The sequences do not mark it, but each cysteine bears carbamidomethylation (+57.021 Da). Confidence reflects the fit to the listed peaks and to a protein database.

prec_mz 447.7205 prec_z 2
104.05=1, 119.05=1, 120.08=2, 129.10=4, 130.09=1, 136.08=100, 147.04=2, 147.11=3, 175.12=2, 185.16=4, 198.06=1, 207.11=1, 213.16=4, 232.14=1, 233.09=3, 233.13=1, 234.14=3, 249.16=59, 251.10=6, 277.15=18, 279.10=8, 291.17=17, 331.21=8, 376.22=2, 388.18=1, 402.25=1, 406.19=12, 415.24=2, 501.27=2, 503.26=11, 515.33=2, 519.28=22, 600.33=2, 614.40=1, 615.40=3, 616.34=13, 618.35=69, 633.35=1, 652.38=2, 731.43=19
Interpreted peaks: 175.12 y1, 232.14 y2, 331.21 y3, 503.26 y5, 616.34 y6, 279.10 b2, 251.10 a2, 136.08 immonium Y
Peptide call: YDLGDVGR (prob. 99%)
PTMs: none
Calculated mass: 893.4243 Da
Precursor error: +2.4 ppm
Intensity explained: 36%
Observed mass: 893.426 Da
Likely interfering peptide: YLVLDGSK/2 at m/z 447.75, with 147.11 y1, 234.14 y2, 277.15 b2, 291.17 y3, 376.22 b3, 406.19 y4, 519.28 y5, 618.35 y6, 731.43 y7

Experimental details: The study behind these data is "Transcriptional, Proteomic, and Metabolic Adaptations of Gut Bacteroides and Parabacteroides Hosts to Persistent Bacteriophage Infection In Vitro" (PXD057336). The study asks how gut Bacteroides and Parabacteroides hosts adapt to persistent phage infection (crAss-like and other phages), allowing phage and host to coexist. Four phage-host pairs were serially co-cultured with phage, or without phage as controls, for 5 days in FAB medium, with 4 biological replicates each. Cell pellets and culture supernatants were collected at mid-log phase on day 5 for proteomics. The digesting enzyme was trypsin. The fragmentation method was HCD, and the measurements were made on Orbitrap Exploris 480.